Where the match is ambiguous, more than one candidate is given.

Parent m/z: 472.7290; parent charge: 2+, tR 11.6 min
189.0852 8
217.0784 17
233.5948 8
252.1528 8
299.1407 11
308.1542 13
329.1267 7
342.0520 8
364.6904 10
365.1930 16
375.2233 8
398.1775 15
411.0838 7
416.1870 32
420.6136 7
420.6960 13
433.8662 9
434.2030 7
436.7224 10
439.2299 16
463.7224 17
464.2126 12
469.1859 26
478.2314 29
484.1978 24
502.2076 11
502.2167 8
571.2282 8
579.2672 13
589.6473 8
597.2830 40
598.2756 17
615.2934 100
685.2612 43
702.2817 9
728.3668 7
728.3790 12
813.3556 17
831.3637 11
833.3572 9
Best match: SELHCDKL, 99%
Calculated monoisotopic mass: 943.4433 Da | Mass error: +0.1 ppm | Share of listed intensity explained: 66% | Residues whose order the peaks leave open: S1-E2
Interpreted peaks: 615.29: y5; 685.26: b6; 597.28: y5-H2O; 478.23: y4; 469.19: internal LHCD; 484.20: internal HCDK; 463.72: precursor-H2O^2+; 813.36: b7; 598.28: y5-NH3; 217.08: b2; 398.18: b7-H2O^2+; 420.70: y7-NH3^2+; 308.15: y5^2+; 728.38: y6; 464.21: precursor-NH3^2+; 299.14: y5-H2O^2+; 364.69: y6^2+; 375.22: y3; 189.09: a2

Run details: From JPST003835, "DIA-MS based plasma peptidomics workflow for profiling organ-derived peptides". Organism(s): Mus musculus. Endogenous peptide extraction from mouse plasma (6 µL equivalent) and organs (400 µg equivalent); timsTOF HT LC-MS with DDA and DIA acquisition; some liver DDA runs compare precursor charge ranges 1-5 and 2-5. Sample details: material: plasma; extract: endogenous peptide extract. Enzyme: none (no digestion step). The experiment used timsTOF HT as its mass spectrometer.